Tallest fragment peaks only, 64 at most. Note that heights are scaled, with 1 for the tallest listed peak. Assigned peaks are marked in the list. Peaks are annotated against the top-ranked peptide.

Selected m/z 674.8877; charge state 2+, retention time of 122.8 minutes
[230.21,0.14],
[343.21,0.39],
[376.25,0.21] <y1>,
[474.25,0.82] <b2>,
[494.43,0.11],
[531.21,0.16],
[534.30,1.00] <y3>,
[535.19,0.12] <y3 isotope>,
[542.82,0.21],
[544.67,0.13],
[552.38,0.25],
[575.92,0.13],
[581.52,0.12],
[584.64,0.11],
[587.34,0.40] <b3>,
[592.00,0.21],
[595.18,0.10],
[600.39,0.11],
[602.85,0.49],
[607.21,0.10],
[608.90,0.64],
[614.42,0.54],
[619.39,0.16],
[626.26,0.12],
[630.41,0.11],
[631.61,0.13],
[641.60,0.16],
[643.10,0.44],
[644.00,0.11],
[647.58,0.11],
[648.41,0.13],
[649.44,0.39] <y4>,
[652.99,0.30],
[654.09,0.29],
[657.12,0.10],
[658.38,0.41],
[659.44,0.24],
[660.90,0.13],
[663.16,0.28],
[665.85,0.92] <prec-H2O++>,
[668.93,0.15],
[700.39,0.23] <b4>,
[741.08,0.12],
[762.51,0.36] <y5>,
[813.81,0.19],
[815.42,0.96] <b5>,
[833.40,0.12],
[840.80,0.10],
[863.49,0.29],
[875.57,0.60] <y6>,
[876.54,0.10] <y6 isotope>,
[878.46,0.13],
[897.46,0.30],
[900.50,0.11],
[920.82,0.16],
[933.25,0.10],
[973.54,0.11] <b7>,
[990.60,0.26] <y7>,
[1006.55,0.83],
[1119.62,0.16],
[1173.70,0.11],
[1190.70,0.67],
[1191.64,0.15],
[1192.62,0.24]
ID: (tmt)-EDIIDTGK(tmt) 0.99
Chemical formula: C53[13C]8H103N11[15N]2O20; Calculated mass: 1347.7651 Da; Error: -3.2 ppm; Cleavages seen: 6 of 7; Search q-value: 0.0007; Measured neutral mass: 1347.761 Da

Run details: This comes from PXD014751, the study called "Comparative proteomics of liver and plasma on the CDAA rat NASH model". In terms of species, the sample is from Rattus norvegicus. The peptides come from proteins digested with trypsin. Acquisition details: instrument Orbitrap Fusion Lumos, fragmentation CID. Fragment masses are of low resolution, good to about 0.5 m/z.